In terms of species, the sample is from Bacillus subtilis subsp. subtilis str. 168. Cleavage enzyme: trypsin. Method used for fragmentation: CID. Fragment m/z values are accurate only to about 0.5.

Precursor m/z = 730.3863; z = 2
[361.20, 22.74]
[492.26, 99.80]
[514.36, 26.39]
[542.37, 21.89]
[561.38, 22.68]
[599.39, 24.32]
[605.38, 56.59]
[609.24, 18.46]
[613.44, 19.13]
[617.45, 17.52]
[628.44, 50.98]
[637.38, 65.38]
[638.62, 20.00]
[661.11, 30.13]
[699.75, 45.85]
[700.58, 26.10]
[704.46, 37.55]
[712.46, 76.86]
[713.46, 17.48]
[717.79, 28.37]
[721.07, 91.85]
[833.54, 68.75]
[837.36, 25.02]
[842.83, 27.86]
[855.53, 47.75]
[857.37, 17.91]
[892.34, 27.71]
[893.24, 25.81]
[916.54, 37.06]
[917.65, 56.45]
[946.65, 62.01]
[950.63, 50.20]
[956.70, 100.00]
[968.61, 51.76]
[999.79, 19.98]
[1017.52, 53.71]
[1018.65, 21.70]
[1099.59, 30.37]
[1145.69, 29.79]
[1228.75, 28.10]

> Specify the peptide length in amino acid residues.
Residue count: 13.

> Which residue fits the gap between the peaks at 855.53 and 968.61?
The residue matching the gap of 113.08 is leucine or isoleucine (L/I), residue mass 113.08.

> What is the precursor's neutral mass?
The calculation (m/z − 1.00728) × 2 returns 1458.758 Da.

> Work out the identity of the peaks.
y3+ (361.20); y4+ (492.26); b5+ (514.36); a6+ (599.39); y5+ (605.38); y11++ (637.38); y6+ (704.46); y7+ (833.54); b8+ (855.53); y8+ (946.65); b9-H2O+ (950.63); b9+ (968.61); y9+ (1017.52); y9+ iso1 (1018.65); b10+ (1099.59); y10+ (1145.69); b11+ (1228.75)

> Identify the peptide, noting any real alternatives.
1. SVQQALEVLMEGR (high)